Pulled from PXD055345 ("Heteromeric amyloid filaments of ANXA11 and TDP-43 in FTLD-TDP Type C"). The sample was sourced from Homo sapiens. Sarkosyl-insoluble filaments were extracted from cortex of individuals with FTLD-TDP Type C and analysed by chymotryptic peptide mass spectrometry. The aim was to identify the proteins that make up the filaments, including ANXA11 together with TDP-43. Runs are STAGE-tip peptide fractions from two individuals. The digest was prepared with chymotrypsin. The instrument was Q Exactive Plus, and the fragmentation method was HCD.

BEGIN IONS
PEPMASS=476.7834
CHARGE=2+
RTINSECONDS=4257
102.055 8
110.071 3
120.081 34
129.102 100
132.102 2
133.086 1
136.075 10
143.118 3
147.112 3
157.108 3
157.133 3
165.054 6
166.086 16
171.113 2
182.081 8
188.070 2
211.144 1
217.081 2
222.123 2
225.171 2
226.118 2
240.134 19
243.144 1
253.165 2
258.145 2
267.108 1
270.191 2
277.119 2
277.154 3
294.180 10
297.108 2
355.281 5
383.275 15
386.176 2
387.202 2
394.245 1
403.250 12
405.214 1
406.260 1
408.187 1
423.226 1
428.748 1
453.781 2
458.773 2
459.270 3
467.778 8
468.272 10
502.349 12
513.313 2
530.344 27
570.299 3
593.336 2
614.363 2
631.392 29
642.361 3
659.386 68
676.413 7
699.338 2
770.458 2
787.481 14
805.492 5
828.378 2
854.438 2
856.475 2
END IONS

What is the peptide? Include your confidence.
RLIFEKF (secure, 99%)

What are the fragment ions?
mz,ion
166.086,y1
294.180,y2
423.226,y3
270.191,b2
383.275,b3
530.344,b4
659.386,b5
787.481,b6
394.245,b6++
277.154,y2-NH3
405.214,y3-H2O
253.165,b2-NH3
513.313,b4-NH3
642.361,b5-NH3
770.458,b6-NH3
355.281,a3
502.349,a4
631.392,a5
467.778,prec-H2O++
468.272,prec-NH3++
240.134,int. EK-H2O
258.145,int. EK
277.119,int. FE
102.055,imm(E)
120.081,imm(F)